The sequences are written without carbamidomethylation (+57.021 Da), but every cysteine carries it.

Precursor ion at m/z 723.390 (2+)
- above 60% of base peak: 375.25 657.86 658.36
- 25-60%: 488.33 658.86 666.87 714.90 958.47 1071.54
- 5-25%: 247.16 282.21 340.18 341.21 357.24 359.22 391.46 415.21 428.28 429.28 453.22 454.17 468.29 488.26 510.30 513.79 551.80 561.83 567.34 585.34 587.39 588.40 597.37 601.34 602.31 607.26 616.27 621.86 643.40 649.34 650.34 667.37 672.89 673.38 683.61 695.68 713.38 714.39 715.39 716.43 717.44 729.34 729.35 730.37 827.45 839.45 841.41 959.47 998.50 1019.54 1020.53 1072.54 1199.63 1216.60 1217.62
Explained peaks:
ion	m/z
y2	247.16
b3-H2O	341.21
y3-H2O	357.24
b3	359.22
y3	375.25
b4 or y4	488.26
y5	587.39
b5	601.34
b5 isotope	602.31
b11²⁺	657.86
y11²⁺	672.89
b6-NH3	713.38
p-H2O²⁺	714.39
y6	716.43
y7-H2O	827.45
b7-H2O	841.41
y8 or b8	958.47
b9	1071.54
b9 isotope	1072.54
b10	1199.63
y10	1216.60
y10 isotope	1217.62
Putative peptide: TKEELEEVIKDI
P(correct): 99%
Runners-up: none found
Matched intensity: 44%
Bonds covered: 9 of 11
Protein's organism: Homo sapiens
Measured neutral mass: 1444.765 Da
Stretches of unproven order: E4-L5, V8-I9

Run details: Sampled organism(s): Homo sapiens. The sample: material: neural retina; clinical group: healthy (no visual impairment). The digest was prepared with chymotrypsin. Acquired on timsTOF Pro 2. Fragment m/z values are accurate only to about 0.5.